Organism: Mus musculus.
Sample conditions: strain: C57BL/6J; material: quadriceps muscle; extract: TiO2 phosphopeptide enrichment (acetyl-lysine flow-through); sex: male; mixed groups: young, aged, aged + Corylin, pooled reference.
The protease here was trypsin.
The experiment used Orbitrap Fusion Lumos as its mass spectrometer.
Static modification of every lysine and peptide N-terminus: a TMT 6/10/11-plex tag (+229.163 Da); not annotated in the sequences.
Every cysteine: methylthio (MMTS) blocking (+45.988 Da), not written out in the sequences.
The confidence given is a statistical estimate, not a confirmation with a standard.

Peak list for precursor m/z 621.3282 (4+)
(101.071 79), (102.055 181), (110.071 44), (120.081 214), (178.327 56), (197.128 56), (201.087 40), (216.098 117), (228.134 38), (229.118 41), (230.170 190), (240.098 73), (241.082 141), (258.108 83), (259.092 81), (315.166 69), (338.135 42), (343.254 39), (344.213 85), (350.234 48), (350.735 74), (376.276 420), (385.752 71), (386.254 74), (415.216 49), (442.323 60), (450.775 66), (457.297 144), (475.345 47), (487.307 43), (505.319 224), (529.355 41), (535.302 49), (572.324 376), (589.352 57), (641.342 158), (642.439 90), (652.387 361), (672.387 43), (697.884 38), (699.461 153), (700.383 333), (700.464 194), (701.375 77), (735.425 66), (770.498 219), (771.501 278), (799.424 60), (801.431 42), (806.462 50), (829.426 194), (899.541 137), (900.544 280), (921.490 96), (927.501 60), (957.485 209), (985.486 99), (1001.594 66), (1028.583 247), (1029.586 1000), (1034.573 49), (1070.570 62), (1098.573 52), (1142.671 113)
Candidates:
- NLDQEQLSQVLDAM(ox)FEK (confidence 99%)
Modified residues: oxidation on M14 | Molecular formula: C102[13C]8H178N24[15N]2O36S | Theoretical neutral mass: 2481.2827 Da | Mass error: +0.4 ppm | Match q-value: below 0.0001 | Protein's organism: Mus musculus | Measured neutral mass: 2481.284 Da
Fragment ions: 376.28 [y1], 505.32 [y2], 652.39 [y3], 799.42 [y4], 985.49 [y6], 1098.57 [y7], 344.21 [b1], 457.30 [b2], 572.32 [b3], 700.38 [b4], 829.43 [b5], 957.49 [b6], 1070.57 [b7], 487.31 [y2-H2O], 735.43 [y4-CH4SO], 806.46 [y5-CH4SO], 921.49 [y6-CH4SO], 1034.57 [y7-CH4SO], 672.39 [a4], 801.43 [a5], 315.17 [int(SQV)], 101.07 [immonium Q], 102.06 [immonium E], 120.08 [immonium F], 230.17 [intact tag]